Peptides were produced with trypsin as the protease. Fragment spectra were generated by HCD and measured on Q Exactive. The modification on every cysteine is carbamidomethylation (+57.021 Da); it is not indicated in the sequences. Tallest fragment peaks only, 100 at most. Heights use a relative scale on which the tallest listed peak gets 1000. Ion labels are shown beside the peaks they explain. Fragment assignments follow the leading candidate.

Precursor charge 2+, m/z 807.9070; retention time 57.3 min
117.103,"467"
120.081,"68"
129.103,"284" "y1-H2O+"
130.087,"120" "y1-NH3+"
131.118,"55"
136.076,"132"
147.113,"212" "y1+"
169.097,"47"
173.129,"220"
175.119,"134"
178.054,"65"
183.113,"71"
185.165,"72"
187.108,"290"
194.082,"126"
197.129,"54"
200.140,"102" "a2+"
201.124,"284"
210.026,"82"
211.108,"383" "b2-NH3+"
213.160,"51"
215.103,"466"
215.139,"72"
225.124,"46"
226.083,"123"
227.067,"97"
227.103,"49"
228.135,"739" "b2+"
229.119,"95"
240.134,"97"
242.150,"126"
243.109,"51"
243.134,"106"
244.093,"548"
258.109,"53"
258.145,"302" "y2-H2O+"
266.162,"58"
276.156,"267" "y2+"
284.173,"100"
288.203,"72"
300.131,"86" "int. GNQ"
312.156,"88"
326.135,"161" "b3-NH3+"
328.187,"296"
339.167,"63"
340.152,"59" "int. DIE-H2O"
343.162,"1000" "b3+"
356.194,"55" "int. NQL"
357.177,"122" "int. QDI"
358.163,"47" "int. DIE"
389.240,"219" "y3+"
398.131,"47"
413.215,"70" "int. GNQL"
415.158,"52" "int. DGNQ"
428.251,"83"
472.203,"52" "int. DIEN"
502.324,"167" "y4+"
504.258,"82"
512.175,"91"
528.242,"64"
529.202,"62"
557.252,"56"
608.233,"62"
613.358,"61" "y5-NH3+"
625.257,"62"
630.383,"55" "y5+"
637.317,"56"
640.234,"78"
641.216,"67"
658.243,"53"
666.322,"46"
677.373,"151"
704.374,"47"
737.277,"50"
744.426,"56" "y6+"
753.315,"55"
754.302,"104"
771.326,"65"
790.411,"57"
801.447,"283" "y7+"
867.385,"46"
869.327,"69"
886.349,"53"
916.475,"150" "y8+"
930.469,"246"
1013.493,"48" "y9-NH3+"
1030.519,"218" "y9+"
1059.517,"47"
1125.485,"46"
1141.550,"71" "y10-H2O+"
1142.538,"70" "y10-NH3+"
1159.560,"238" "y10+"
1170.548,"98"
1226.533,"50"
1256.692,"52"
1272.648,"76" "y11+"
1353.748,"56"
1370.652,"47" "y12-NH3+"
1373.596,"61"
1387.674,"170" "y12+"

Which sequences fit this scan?
VQDIENDGNQLIEK (confidence 99%)